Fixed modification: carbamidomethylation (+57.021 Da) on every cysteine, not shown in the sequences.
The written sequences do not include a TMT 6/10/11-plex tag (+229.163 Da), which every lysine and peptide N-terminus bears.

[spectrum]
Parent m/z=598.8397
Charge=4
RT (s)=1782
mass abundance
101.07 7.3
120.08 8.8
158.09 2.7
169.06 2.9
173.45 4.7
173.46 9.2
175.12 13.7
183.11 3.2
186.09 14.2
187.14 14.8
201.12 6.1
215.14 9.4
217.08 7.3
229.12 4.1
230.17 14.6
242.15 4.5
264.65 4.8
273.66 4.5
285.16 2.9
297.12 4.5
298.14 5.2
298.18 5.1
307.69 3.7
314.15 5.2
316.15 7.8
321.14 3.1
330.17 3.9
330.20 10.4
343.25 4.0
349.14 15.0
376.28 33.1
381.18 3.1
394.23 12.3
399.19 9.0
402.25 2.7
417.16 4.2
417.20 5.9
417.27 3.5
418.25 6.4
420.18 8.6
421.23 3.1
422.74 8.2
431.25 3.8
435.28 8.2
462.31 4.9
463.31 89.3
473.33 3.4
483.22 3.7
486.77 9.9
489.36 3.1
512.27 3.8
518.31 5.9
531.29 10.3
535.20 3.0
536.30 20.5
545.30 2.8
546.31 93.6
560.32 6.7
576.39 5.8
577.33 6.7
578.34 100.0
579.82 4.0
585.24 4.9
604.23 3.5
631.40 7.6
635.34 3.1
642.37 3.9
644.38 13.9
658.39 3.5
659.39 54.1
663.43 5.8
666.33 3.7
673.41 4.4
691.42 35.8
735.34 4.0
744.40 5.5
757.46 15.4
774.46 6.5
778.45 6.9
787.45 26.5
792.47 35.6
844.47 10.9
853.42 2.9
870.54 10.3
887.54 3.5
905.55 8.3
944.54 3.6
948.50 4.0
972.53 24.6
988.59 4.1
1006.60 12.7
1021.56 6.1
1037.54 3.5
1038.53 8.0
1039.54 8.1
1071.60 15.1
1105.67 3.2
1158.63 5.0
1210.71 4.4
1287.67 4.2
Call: TSQIQGQVSEVTLTLDSK
Reliability: almost certain
PTMs: only the fixed ones; Formula: C97[13C]8H180N24[15N]2O36; Calculated monoisotopic mass: 2391.3263 Da; Backbone bonds with an ion: 16 of 17; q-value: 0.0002; Protein's organism: Homo sapiens
Assigned peaks: [(376.28, "y1"), (463.31, "y2"), (578.34, "y3"), (691.42, "y4"), (792.47, "y5"), (905.55, "y6"), (1006.60, "y7"), (1105.67, "y8"), (418.25, "b2"), (546.31, "b3"), (659.39, "b4"), (787.45, "b5"), (844.47, "b6"), (972.53, "b7"), (1071.60, "b8"), (1158.63, "b9"), (1287.67, "b10"), (560.32, "y3-H2O"), (673.41, "y4-H2O"), (774.46, "y5-H2O"), (887.54, "y6-H2O"), (988.59, "y7-H2O"), (642.37, "b4-NH3"), (518.31, "a3"), (631.40, "a4"), (944.54, "a7"), (158.09, "QG-CO internal"), (183.11, "VT-H2O internal"), (186.09, "QG internal"), (187.14, "TL-CO internal"), (201.12, "VT internal"), (215.14, "TL internal"), (217.08, "SE internal"), (229.12, "EV internal"), (242.15, "QI internal"), (285.16, "GQV internal"), (298.14, "VSE-H2O internal"), (314.15, "QGQ internal"), (316.15, "VSE internal"), (330.17, "EVT internal"), (417.20, "SEVT internal"), (101.07, "imm. Q"), (230.17, "intact tag")]

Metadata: Organism(s): Homo sapiens. Digested with trypsin. Instrument: Orbitrap Fusion (fragmentation by HCD).